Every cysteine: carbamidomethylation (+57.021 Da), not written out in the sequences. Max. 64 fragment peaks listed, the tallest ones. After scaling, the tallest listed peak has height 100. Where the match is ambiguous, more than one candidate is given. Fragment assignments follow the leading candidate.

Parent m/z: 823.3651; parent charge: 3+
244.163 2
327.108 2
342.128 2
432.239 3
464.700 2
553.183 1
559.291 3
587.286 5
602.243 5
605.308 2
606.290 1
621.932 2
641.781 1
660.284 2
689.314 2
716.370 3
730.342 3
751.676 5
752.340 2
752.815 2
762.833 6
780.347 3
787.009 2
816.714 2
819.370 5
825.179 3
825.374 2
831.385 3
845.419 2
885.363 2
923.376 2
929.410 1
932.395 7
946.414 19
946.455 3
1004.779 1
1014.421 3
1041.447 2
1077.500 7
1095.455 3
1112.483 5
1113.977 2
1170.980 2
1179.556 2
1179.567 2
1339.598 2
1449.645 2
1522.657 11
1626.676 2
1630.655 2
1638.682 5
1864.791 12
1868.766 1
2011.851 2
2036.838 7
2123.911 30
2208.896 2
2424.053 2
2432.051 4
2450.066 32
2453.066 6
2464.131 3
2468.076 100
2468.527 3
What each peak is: 2468.076 prec, 2123.911 y18, 946.414 b8, 1522.657 y13, 1077.500 y9, 932.395 y16^2+, 2036.838 b17, 602.243 internal-PYPED, 587.286 b5-18, 1112.483 b10-18, 946.455 y8, 432.239 y4, 831.385 b7, 780.347 y20^3+, 716.370 y6, 752.815 b13-18^2+, 342.128 internal-PED, 923.376 y16-18^2+, 464.700 b8-18^2+, 244.163 y2, 845.419 y7
Top hit: ESKPYPEDPSCTMTEFHSTPK
Certainty: 99%
Mods: only the fixed ones | Elemental formula: C106H158N26O38S2 | Theoretical neutral mass: 2467.0672 Da | Precursor error: +2.5 ppm | Backbone bonds with an ion: 11 of 20 | Taxon: Mus musculus | Precursor neutral mass: 2467.073 Da

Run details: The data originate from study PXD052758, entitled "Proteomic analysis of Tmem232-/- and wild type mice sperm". The sample material stems from Mus musculus. The study asks how loss of the transmembrane protein TMEM232 causes immotile, malformed sperm and male infertility in mice. Sperm from caudal epididymides of three Tmem232 knockout and three wild-type adult mice were compared by TMT-labelled quantitative proteomics. Sample details: material: sperm from caudal epididymis; time: 8 weeks old; multiplexed genotypes: Tmem232 knockout and wild type. Proteins were proteolysed with trypsin. Instrument of acquisition: timsTOF Pro. Note that fragments of known charge are reported as if singly charged.